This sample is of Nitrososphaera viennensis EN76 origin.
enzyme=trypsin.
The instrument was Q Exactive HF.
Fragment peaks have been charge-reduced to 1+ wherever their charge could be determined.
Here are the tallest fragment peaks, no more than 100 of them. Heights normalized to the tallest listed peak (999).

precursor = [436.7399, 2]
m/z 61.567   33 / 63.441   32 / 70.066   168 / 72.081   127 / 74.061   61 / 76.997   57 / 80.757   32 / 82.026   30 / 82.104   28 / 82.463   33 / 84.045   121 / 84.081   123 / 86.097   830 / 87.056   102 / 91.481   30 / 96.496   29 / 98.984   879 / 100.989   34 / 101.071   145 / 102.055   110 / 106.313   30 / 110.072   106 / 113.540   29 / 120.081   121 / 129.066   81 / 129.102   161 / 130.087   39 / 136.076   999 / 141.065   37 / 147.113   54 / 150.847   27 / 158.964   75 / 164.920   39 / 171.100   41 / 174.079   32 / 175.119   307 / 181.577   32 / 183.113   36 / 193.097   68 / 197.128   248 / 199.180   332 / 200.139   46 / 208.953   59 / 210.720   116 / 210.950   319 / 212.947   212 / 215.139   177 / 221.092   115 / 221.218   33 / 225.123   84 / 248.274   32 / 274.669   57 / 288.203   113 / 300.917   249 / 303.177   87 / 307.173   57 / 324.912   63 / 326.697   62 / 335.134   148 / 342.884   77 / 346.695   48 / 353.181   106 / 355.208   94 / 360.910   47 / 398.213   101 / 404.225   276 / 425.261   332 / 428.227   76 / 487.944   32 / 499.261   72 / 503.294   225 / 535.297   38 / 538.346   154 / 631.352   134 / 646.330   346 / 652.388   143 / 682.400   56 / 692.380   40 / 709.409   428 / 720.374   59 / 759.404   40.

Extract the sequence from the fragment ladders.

Given a precursor m/z of 436.7399 and a charge of 2+, the neutral mass equals 871.465 Da.

y series, reading in from the C-terminus, initial value water plus a proton (19.018):
y1 175.119: +156.101 = R
y2 288.203: +113.084 = L/I
y3 425.261: +137.058 = H
y4 538.346: +113.085 = L/I
y5 652.388: +114.042 = N
y6 709.409: +57.021 = G
Subtract the last y ion from the whole peptide (MH+): 163.06 = Y

From the N-terminus, the b series, with one proton (1.007) as its origin:
b2 221.092: +220.085 = a gap that fits G + Y (order open)
b3 335.134: +114.042 = N

Matched to YGNLHIR, 871.466 Da calc. Note that the steps do not separate L from I.

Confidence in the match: 0.99
Ions assigned:
Imm-L/I	86.097
Imm-N	87.056
Imm-H	110.072
Imm-Y	136.076
y1	175.119
a2	193.097
b2	221.092
y2	288.203
y5 2+	326.697
b3	335.134
y6-NH3 2+	346.695
y6 2+	355.208
y3	425.261
prec-NH3 2+	428.227
y4	538.346
y5	652.388
y6-NH3	692.380
y6	709.409